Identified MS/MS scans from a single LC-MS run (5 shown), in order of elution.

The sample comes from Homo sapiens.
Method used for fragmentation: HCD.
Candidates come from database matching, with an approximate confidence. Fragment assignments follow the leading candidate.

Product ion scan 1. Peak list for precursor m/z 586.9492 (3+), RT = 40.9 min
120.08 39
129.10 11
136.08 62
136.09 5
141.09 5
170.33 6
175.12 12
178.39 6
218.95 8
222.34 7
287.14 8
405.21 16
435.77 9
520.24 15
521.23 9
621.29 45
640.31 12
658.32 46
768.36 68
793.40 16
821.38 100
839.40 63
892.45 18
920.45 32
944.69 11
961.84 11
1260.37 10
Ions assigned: 821.38 = b7; 768.36 = y6; 839.40 = y7; 136.08 = imm. Y; 658.32 = b6; 621.29 = y5; 120.08 = imm. F; 920.45 = b8; 405.21 = y3; 520.24 = y4; 175.12 = y1; 640.31 = b6-H2O; 287.14 = y2-NH3
Best hit: N(deam)RTTPSYVAFTDTER - very high, 99%
Modified residues: deamidation on N1
Intensity explained: 80%
Measured neutral mass: 1757.826 Da

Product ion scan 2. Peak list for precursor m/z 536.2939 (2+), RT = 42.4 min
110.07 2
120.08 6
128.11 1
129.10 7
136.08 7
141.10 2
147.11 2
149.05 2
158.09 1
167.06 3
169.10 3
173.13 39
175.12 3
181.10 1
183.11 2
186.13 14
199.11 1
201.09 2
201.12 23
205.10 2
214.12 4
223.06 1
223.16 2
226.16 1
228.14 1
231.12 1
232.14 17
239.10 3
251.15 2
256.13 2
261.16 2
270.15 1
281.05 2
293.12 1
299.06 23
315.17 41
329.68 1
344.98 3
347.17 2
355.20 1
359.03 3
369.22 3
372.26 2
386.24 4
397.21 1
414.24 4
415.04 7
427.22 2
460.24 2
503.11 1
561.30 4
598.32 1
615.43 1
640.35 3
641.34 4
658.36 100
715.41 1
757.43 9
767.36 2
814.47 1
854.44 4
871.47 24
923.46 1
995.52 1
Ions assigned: 658.36 = y6; 315.17 = b3; 173.13 = a2; 871.47 = y8; 201.12 = b2; 232.14 = y2; 186.13 = internal-VN-CO; 757.43 = y7; 214.12 = internal-VN; 386.24 = a4; 414.24 = b4; 561.30 = y5; 641.34 = y6-NH3; 854.44 = y8-NH3; 640.35 = y6-H2O; 175.12 = y1; 183.11 = b2-H2O; 427.22 = internal-PTLD; 347.17 = y3; 199.11 = internal-PT; 329.68 = y6(2+); 397.21 = b4-NH3; 158.09 = y1-NH3; 181.10 = internal-PT-H2O
Best hit: TVNVPTLDGR - very high, 99%
Modified residues: none
Intensity explained: 73%
From protein: DnaJ homolog subfamily B member 1 (DNAJB1, P25685)
Species: Homo sapiens
Measured neutral mass: 1070.573 Da

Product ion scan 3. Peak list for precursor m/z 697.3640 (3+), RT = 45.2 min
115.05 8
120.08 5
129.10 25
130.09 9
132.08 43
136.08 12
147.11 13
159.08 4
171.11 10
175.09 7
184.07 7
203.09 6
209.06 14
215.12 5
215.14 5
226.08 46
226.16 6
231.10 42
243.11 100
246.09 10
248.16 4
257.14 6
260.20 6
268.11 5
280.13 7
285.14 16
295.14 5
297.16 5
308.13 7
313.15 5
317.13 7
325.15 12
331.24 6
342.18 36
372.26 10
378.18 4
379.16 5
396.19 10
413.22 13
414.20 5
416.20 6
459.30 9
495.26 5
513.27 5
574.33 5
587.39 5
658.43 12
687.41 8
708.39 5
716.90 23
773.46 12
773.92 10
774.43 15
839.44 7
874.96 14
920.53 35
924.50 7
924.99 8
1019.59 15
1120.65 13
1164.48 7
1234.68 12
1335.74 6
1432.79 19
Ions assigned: 243.11 = b2; 226.08 = b2-NH3; 342.18 = b3; 920.53 = y8; 716.90 = y13(2+); 1432.79 = y13; 774.43 = y14(2+) isotope; 1019.59 = y9; 874.96 = y16(2+); 1120.65 = y10; 413.22 = b4; 773.46 = y7; 658.43 = y6; 1234.68 = y11; 325.15 = b3-NH3; 396.19 = b4-NH3; 171.11 = y2-H2O; 773.92 = y14(2+); 246.09 = internal-MN; 459.30 = y4; 924.50 = y17(2+); 839.44 = y15(2+); 317.13 = internal-AMN; 175.09 = internal-AM-CO; 203.09 = internal-AM; 416.20 = internal-VAMN; 1335.74 = y12; 295.14 = internal-NPT-H2O; 313.15 = internal-NPT; 414.20 = internal-PTNT; 120.08 = imm. F; 708.39 = y13-NH3(2+); 513.27 = internal-PTNTV; 587.39 = y5; 215.12 = a2
Best hit: NQVAMNPTNTVFDAKR(cit)LIG - very high, 99%
Modified residues: citrullination on R16
Intensity explained: 63%
From protein: Heat shock cognate 71 kDa protein (HSPA8, P11142)
Species: Homo sapiens
Measured neutral mass: 2089.070 Da

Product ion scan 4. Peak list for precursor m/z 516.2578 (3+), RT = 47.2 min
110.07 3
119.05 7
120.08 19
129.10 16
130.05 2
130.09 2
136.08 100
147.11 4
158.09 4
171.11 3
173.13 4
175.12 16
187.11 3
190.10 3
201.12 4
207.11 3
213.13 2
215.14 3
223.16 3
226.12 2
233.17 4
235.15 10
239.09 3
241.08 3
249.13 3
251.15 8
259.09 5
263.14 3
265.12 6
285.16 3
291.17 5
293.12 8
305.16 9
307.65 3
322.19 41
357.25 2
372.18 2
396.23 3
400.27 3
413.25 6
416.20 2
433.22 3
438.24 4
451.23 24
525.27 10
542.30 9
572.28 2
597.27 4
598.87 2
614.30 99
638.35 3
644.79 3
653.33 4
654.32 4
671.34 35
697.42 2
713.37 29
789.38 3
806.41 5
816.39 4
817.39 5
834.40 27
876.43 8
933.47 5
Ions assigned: 136.08 = imm. Y; 614.30 = y4; 322.19 = y2; 671.34 = b6; 713.37 = y5; 834.40 = b7; 451.23 = y3; 120.08 = imm. F; 175.12 = y1; 525.27 = b5-NH3; 542.30 = b5; 305.16 = y2-NH3; 876.43 = y6; 293.12 = internal-EY; 265.12 = internal-EY-CO; 413.25 = b4; 933.47 = b8; 806.41 = a7; 259.09 = internal-EE; 653.33 = b6-H2O; 158.09 = y1-NH3; 816.39 = b7-H2O; 597.27 = y4-NH3; 654.32 = b6-NH3; 433.22 = y3-H2O; 241.08 = internal-EE-H2O; 263.14 = b5-NH3(2+); 285.16 = internal-NAV; 307.65 = y4(2+); 171.11 = internal-AV; 396.23 = b4-NH3; 226.12 = y3(2+)
Best hit: KNAVEEYVYEFR - very high, 99%
Modified residues: none
Intensity explained: 80%
From protein: Heat shock protein 105 kDa (HSPH1, Q92598)
Species: Homo sapiens
Measured neutral mass: 1545.752 Da

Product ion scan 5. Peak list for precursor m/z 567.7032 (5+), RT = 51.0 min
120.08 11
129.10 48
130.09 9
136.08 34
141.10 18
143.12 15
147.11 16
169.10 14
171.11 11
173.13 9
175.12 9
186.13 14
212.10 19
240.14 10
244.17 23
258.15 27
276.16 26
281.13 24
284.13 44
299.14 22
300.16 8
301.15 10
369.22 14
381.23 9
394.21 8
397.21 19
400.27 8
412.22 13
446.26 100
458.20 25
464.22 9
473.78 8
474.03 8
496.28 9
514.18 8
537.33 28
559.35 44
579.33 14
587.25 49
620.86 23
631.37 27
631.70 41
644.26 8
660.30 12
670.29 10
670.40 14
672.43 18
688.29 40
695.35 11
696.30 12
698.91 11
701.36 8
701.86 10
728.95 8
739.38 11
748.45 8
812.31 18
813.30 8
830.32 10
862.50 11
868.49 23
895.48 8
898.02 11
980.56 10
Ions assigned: 587.25 = b5; 129.10 = y1-H2O; 284.13 = internal-PAD; 688.29 = b6; 458.20 = b4; 281.13 = internal-PNS-H2O; 620.86 = y10(2+); 244.17 = y2; 868.49 = y15(2+); 299.14 = internal-PNS; 397.21 = internal-IPAD; 147.11 = y1; 369.22 = internal-SIPA; 579.33 = y15(3+); 670.40 = y11(2+); 412.22 = internal-PNSI; 660.30 = a6; 120.08 = imm. F; 739.38 = y6; 670.29 = b6-H2O; 980.56 = y8; 496.28 = internal-PADIV; 381.23 = y3; 130.09 = y1-NH3; 300.16 = internal-ADI
Best hit: REGDETPNSIPADIVFIIKDKDHPK - high, 90%
Modified residues: none
Intensity explained: 43%
From protein: DnaJ homolog subfamily B member 4 (DNAJB4, Q9UDY4)
Species: Homo sapiens
Measured neutral mass: 2833.480 Da